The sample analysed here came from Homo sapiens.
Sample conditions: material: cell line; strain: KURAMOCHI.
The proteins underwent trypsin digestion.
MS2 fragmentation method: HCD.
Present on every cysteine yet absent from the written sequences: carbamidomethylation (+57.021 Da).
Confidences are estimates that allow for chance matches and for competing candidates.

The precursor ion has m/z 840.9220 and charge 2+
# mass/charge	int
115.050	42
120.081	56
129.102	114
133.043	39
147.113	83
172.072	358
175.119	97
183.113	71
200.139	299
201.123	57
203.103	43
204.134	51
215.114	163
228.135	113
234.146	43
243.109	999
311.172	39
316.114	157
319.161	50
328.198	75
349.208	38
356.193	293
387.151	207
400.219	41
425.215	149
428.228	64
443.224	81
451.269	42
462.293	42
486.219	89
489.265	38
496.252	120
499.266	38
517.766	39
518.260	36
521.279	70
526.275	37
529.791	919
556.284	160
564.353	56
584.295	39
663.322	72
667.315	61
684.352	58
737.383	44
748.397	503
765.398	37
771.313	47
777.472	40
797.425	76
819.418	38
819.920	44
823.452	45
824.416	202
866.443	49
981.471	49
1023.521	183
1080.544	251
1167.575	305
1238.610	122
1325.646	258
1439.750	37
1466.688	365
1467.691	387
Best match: (+43.01)-AGAISASGPELQGAGHSK [0.99]
PTMs: carbamylation on the N-terminus | Elemental formula: C69H113N23O26 | Share of listed intensity explained: 48% | Cleavages seen: 14 of 17
Peak labels: {"b1": 115.050, "y1-18": 129.102, "y1": 147.113, "b2": 172.072, "int IS-18": 183.113, "int IS": 201.123, "a3": 215.114, "y2": 234.146, "b3": 243.109, "a4": 328.198, "b4": 356.193, "b5-18": 425.215, "y4": 428.228, "b5": 443.224, "b6-18": 496.252, "y5": 499.266, "y6": 556.284, "y12^2": 584.295, "y14^2": 663.322, "y7-17": 667.315, "y8": 797.425, "y10": 1023.521, "y11": 1080.544, "y12": 1167.575, "y13": 1238.610, "y14": 1325.646}